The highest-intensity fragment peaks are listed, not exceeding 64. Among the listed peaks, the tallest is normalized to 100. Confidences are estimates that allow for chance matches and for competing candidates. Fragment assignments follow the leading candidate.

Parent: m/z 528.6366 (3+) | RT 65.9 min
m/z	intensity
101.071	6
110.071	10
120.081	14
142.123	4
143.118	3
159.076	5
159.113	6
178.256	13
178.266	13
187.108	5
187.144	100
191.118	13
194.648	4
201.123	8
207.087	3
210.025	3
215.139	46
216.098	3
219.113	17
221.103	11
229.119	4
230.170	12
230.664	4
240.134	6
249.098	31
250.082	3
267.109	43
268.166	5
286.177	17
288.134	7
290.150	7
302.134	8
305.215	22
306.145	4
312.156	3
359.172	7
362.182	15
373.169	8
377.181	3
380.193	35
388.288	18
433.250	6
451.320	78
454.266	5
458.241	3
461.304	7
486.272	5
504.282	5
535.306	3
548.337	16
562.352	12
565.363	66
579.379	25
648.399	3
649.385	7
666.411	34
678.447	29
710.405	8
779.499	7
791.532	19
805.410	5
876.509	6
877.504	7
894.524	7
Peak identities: {"120.081": "immonium F", "159.076": "int AS", "159.113": "int SV-CO", "187.108": "int SV", "187.144": "a2", "191.118": "int AF-CO", "201.123": "int DL-CO", "215.139": "b2", "216.098": "int TN", "219.113": "int AF", "229.119": "int DL", "268.166": "b3-H2O", "286.177": "b3", "288.134": "int FAS-H2O", "290.150": "int AFA", "302.134": "int SVD", "305.215": "intact tag", "306.145": "int FAS", "373.169": "int ASVD", "377.181": "int AFAS", "433.250": "b4", "451.320": "y1", "486.272": "b5-H2O", "504.282": "b5", "548.337": "y2-NH3", "565.363": "y2", "648.399": "y3-H2O", "649.385": "y3-NH3", "666.411": "y3", "779.499": "y4", "805.410": "b8", "876.509": "y5-H2O", "877.504": "y5-NH3", "894.524": "y5"}
Suggested sequence: TLAFASVDLTNK[TMTpro], firm, 99%
Mods: a TMTpro tag on K12
Elemental formula: C65[13C]7H119N15[15N]2O22
Monoisotopic mass: 1582.8891 Da
Explained intensity: 61%
Bond coverage: 9 of 11
Taxon: Mus musculus
Stretches of unproven order: T1-L2, S6-V7

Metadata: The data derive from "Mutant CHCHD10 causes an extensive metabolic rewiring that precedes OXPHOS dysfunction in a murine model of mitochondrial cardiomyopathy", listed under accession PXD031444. Species sampled: Mus musculus. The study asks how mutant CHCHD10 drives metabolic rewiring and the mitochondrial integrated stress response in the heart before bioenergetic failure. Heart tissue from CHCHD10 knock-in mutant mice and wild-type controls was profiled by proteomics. Conditions of this sample: material: heart. Proteolysis was carried out with trypsin. The peptide ions were fragmented by HCD; the mass spectrometer was Orbitrap Fusion Lumos.